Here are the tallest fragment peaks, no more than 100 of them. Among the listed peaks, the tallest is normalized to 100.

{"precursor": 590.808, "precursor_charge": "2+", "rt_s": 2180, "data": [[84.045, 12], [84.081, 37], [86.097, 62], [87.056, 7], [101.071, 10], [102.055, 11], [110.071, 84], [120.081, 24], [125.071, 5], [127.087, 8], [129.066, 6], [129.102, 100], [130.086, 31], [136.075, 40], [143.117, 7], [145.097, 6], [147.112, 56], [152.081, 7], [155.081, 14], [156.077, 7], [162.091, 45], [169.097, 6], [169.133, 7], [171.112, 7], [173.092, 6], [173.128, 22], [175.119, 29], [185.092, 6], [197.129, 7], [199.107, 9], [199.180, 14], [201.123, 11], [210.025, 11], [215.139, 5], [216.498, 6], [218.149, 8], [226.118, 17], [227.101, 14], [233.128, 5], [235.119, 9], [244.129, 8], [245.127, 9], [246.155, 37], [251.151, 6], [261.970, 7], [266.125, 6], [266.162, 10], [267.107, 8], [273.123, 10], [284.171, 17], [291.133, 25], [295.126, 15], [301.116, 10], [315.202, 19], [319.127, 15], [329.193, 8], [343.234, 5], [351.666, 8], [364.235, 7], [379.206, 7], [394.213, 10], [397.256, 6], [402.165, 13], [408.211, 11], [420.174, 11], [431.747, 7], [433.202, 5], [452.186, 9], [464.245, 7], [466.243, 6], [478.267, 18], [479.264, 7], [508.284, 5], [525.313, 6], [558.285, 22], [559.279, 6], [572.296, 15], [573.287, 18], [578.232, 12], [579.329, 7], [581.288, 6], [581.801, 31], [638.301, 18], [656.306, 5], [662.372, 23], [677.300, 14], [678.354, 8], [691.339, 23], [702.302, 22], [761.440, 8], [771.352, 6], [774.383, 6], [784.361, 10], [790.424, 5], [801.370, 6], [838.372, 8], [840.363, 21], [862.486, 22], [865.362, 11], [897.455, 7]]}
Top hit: [+42.0106]-FETVHQIHK (prob. 0.80)
Measured neutral mass: 1179.601 Da
What each peak is: [(147.11, "y1"), (284.17, "y2"), (397.26, "y3"), (525.31, "y4"), (662.37, "y5"), (761.44, "y6"), (862.49, "y7"), (431.75, "y7(2+)"), (319.13, "b2"), (420.17, "b3"), (656.31, "b5"), (784.36, "b6"), (129.10, "y1-H2O"), (130.09, "y1-NH3"), (266.16, "y2-H2O"), (508.28, "y4-NH3"), (301.12, "b2-H2O"), (402.17, "b3-H2O"), (162.09, "a1"), (291.13, "a2"), (581.80, "precursor-H2O(2+)"), (379.21, "HQI internal"), (466.24, "TVHQ internal"), (84.05, "Imm-E-H2O"), (84.08, "Imm-K-NH3"), (86.10, "Imm-L/I"), (101.07, "Imm-Q"), (102.06, "Imm-E"), (110.07, "Imm-H"), (120.08, "Imm-F")]

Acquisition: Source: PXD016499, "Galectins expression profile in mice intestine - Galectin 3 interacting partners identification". The sample is from Mus musculus. Experimental condition: strain: C57BL/6; material: jejunum enterocytes. The protein sample was treated with trypsin for digestion. Tandem mass spectra were obtained by HCD.